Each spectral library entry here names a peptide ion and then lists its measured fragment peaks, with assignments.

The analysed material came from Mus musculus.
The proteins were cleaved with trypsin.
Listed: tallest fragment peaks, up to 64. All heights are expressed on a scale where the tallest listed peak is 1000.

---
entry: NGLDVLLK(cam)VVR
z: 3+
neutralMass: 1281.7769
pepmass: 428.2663
mz_values: [102.055,115.050,120.081,127.050,129.102,130.065,131.081,132.080,136.075,141.102,143.118,144.077,155.045,167.055,169.097,171.113,172.071,175.119,181.097,185.165,186.124,187.107,199.180,209.091,213.159,215.103,223.107,226.117,229.118,240.134,251.102,268.130,274.187,279.690,282.181,285.155,286.138,302.121,328.186,336.231,341.018,359.028,366.130,373.255,385.207,392.773,402.237,416.916,442.308,465.199,477.310,482.232,499.259,499.821,513.352,556.364,558.372,581.354,584.872,671.455,784.540,794.522,883.604,998.635]
intensity_values: [50,49,324,160,142,58,59,59,50,80,206,209,63,58,101,130,328,324,217,104,141,587,122,57,79,407,471,64,61,274,172,105,236,146,71,102,178,63,262,343,74,544,86,491,60,918,78,234,338,81,68,50,132,849,51,60,772,59,63,1000,716,79,83,153]
label: [null,null,null,null,null,null,null,null,null,null,"int GL-28","a2","b2-17",null,null,"int GL","b2","y1",null,"int VL-28",null,"int DV-28",null,null,"int VL","int DV",null,null,"int LD",null,null,"b3-17","y2","y4^2",null,"b3","int GLD",null,"int LDV","y5^2",null,null,null,"y3","int GLDV","y6^2",null,null,"y7^2",null,null,null,null,"y8^2",null,"y9^2","y4",null,"y10^2","y5","y6",null,"y7","y8"]
Confidence: 90%

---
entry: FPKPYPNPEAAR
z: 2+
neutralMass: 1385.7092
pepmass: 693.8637
mz_values: [120.081,129.102,136.076,166.061,175.119,212.103,217.133,226.155,233.128,245.128,261.123,279.145,317.192,355.212,371.207,373.223,377.695,389.218,417.213,459.226,470.276,507.753,526.261,543.288,562.795,563.289,571.800,620.327,633.340,640.304,657.332,684.856,685.351,737.358,754.383,917.446,997.476,1014.498,1142.594,1239.652]
intensity_values: [86,315,13,11,48,22,216,462,60,134,46,12,47,62,27,145,41,26,12,19,13,40,16,56,23,30,228,53,30,11,16,11,13,16,292,84,23,1000,137,11]
label: ["Imm-F",null,"Imm-Y",null,"y1","int PN","a2","int PK","int PY-28","b2","int PY",null,"y3","b3-18",null,"b3","y7^2","int KPY",null,"y8^2","b4","y9^2","y5-17","y5","y10-18^2","y10-17^2","y10^2","y11^2","b5","y6-17","y6","precursor-18^2","precursor-17^2","y7-17","y7","y8","y9-17","y9","y10","y11"]
Confidence: 99%